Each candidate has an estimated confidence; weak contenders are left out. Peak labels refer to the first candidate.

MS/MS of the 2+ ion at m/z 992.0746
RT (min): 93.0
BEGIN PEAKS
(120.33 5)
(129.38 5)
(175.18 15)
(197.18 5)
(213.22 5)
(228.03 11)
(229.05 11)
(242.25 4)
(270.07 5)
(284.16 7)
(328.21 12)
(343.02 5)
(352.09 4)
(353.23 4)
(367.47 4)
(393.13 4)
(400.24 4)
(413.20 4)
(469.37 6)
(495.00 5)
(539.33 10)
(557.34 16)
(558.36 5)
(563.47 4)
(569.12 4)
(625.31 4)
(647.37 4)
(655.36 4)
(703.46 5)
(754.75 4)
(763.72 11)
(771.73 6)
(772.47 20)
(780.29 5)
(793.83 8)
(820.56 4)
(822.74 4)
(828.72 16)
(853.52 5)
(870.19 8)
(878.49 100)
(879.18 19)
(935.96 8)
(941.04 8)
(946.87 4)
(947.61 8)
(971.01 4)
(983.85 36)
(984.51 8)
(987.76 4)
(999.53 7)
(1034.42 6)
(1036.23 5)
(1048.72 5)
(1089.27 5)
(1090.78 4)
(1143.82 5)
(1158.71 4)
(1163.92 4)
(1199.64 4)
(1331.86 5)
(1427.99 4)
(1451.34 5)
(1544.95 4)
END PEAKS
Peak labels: y1 175.18 | b3 328.21 | a4 413.20 | y4-H2O 539.33 | y4 557.34 | y4 13C 558.36 | y5-NH3 655.36 | y14^2 828.72 | y15^2 878.49 | y16^2 935.96 | y8 1048.72 | y9-H2O 1143.82
Likeliest peptide: IDVLPVQGINVYDILRR (good)
Molecular formula: C90H151N25O25
Monoisotopic mass: 1982.1313 Da
Precursor mass error: +1.7 ppm
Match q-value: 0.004
Measured neutral mass: 1982.135 Da

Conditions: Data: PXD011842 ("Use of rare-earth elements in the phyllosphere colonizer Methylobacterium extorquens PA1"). Biological source: Methylorubrum extorquens PA1. Sample details: strain: PA1; material: bacterial cells. The protease used was trypsin. Run on Orbitrap Fusion, fragmented with HCD. Fragment masses are of low resolution, good to about 0.5 m/z.